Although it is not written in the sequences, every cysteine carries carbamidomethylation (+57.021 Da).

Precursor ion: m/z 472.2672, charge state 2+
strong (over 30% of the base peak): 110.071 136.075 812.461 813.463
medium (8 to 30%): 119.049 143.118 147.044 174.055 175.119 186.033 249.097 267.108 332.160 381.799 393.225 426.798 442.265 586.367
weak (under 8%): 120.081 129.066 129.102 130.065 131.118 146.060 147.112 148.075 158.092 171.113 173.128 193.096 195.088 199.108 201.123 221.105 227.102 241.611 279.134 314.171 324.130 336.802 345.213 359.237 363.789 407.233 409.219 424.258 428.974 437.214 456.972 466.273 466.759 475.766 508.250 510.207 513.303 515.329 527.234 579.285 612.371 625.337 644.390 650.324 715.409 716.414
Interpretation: LW(+31.99)VAPPTK
Conf.: low, 40%
Other possibilities: other (low, 60%)
Neutral mass: 942.520 Da
Explained peaks: y1 at 147.112; y3 at 345.213; y4 at 442.265; y5 at 513.303; y6 at 612.371; b2 at 332.160; y1-H2O at 129.102; y4-H2O at 424.258

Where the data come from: The sample was digested using trypsin. Precursors were fragmented using HCD; instrument: Q Exactive.